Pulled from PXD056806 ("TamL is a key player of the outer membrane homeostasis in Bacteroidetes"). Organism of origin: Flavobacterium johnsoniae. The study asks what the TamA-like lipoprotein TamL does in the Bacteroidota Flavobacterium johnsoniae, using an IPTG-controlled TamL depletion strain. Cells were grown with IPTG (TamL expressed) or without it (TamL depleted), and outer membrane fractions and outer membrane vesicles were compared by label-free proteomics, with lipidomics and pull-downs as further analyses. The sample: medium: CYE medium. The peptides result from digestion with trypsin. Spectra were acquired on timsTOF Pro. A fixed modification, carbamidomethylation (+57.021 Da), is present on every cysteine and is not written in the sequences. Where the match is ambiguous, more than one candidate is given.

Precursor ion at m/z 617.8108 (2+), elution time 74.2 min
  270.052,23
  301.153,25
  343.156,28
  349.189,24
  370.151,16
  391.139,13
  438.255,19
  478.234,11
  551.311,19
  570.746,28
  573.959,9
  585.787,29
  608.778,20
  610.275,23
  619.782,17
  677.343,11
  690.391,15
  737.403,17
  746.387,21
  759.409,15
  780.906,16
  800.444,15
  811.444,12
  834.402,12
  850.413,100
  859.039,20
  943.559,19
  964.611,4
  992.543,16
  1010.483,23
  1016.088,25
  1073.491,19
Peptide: GDVLCVIEAMK
Chance of being right: 0.90
Modifications: only the fixed ones | Formula: C52H91N13O17S2 | Theoretical neutral mass: 1233.6097 Da | Precursor mass error: -2.2 ppm | Matched intensity: 23% | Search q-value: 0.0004 | Residues the ladder does not order: G1-L4, V6-I7, A9-K11
Identified fragments:
y7: 850.41
y3: 349.19
y6: 690.39
y4: 478.23